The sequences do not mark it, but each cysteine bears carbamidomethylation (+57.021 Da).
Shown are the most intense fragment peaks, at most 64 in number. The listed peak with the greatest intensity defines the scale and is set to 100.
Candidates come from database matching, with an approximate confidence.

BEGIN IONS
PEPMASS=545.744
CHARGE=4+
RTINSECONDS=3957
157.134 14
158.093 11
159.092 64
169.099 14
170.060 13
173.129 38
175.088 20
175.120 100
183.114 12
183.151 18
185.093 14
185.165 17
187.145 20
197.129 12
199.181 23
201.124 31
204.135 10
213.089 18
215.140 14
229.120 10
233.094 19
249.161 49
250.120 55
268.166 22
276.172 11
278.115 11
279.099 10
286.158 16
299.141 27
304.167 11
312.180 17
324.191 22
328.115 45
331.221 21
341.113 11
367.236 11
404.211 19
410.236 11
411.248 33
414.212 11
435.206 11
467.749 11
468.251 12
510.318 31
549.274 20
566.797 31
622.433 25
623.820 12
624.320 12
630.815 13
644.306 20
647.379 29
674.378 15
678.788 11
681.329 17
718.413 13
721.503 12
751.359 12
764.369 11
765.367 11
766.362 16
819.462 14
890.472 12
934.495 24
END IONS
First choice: NYPDDWEYYDTAHVVHR
How sure: 99%
PTMs: none
Matched intensity: 40%
Bonds covered: 10 of 16
Protein: Putative bacteriochlorophyllide d C-12(1)-methyltransferase (KsCSTR_20980, Q1Q2X1)
Position in protein: 374-390
Neutral mass: 2178.947 Da
Residues the ladder does not order: N1-Y2, P3-E7
Peaks accounted for: y1 (175.120) | y2 (312.180) | y3 (411.248) | y4 (510.318) | y5 (647.379) | y5++ (324.191) | y6 (718.413) | y7 (819.462) | y7++ (410.236) | y8 (934.495) | y8++ (467.749) | y10++ (630.815) | b2 (278.115) | y1-NH3 (158.093) | a2 (250.120) | int(PDD) (328.115) | imm W (159.092) | y8++ M+1 (468.251)

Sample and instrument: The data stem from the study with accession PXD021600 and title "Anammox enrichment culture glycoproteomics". Species in the dataset: Candidatus Kuenenia stuttgartensis and Candidatus Brocadia sapporoensis. Sample conditions: material: enrichment culture biomass. The proteins had been digested by trypsin. Spectra were acquired by HCD fragmentation; the instrument was Q Exactive.